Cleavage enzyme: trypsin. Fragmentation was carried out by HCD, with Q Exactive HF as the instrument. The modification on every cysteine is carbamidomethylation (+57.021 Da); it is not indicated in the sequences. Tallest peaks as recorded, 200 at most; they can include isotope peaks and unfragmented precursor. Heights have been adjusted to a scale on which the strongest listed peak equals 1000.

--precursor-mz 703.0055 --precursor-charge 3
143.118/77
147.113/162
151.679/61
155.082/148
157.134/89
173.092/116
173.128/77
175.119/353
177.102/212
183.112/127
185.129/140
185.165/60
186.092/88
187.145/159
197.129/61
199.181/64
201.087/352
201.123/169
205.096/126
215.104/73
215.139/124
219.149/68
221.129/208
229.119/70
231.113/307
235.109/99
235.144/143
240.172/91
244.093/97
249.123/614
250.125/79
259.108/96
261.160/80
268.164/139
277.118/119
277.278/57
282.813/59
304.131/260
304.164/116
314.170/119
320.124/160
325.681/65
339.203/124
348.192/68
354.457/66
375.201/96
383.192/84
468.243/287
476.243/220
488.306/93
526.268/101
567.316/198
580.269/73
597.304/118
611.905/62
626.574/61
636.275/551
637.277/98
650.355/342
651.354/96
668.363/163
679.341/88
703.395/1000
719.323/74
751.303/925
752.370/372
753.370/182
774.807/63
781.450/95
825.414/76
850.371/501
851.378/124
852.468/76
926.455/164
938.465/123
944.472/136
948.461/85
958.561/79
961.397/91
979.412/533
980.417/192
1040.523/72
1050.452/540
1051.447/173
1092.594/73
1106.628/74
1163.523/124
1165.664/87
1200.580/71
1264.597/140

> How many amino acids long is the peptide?
The peptide is 19 residues long.

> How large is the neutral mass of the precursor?
Computed: 2105.995 Da. Method: (m/z − 1.00728) × 3.

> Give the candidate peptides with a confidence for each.
EFPGLAEVTIAEVDCTAER, near certain, 99%

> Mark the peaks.
| m/z | ion |
|---|---|
| 155.082 | int(PG) |
| 157.134 | int(LA-CO) |
| 173.092 | int(TA) |
| 173.128 | int(VT-CO) |
| 175.119 | y1 |
| 183.112 | int(VT-H2O) |
| 185.129 | int(LA) |
| 187.145 | int(TI-CO) |
| 197.129 | int(TI-H2O) |
| 201.087 | int(AE) |
| 201.123 | int(VT) |
| 215.104 | int(VD) |
| 215.139 | int(TI) |
| 229.119 | int(EV) |
| 249.123 | a2 |
| 250.125 | a2 M+1 |
| 259.108 | b2-H2O |
| 268.164 | int(PGL) |
| 277.118 | b2 |
| 304.164 | y2 |
| 314.170 | int(LAE) |
| 339.203 | int(PGLA) |
| 375.201 | y3 |
| 468.243 | int(PGLAE) |
| 476.243 | y4 |
| 526.268 | b5-H2O |
| 567.316 | int(PGLAEV) |
| 597.304 | b6-H2O |
| 636.275 | y5 |
| 637.277 | y5 M+1 |
| 751.303 | y6 |
| 825.414 | b8-H2O |
| 850.371 | y7 |
| 851.378 | y7 M+1 |
| 926.455 | b9-H2O |
| 944.472 | b9 |
| 961.397 | y8-H2O |
| 979.412 | y8 |
| 980.417 | y8 M+1 |
| 1050.452 | y9 |
| 1051.447 | y9 M+1 |
| 1163.523 | y10 |
| 1264.597 | y11 |

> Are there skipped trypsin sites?
None were missed.

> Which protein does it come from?
Thioredoxin domain-containing protein 5 (TXNDC5, A0A3Q1LUG9), residues 372 to 390.